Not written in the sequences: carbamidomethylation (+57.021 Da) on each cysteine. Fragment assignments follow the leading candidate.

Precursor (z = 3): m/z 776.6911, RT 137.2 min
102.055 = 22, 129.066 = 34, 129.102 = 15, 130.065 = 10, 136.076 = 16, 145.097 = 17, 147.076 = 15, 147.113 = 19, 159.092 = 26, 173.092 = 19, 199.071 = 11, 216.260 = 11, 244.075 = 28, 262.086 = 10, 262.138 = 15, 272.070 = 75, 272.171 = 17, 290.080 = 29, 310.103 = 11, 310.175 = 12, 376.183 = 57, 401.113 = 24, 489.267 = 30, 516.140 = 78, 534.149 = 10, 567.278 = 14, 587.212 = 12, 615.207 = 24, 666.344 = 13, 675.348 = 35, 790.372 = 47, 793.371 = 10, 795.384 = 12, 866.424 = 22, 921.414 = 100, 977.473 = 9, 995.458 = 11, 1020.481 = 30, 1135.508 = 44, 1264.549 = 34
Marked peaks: 147.113 is y1 +K | 310.175 is y2 +Y | 567.278 is y4 +QE | 666.344 is y5 +V | 795.384 is y6 +E | 866.424 is y7 +A | 995.458 is y8 +E | 173.092 is b2 +TA | 129.102 is y1-18 | 147.076 is y2-17^2 | 145.097 is a2 | 102.055 is imm(E) | 136.076 is imm(Y) | 159.092 is imm(W)
Sequences that fit:
1) TATSLDLEWDNSEAEVQEYK (90%)
Formula: C100H150N24O40; Calculated mass: 2327.0441 Da; Cleavages seen: 8 of 19; Species: Homo sapiens; Measured neutral mass: 2327.051 Da
Looks chimeric with: ECEDVMDWINDK (2+, m/z 777.32): 262.138 is y2 | 290.080 is b2 | 376.183 is y3 | 489.267 is y4 | 534.149 is b4 | 675.348 is y5 | 790.372 is y6 | 921.414 is y7 | 1020.481 is y8 | 1135.508 is y9 | 1264.549 is y10

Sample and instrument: Sample species: Homo sapiens. Enzyme: trypsin. Instrument: Q Exactive HF; fragmentation: HCD.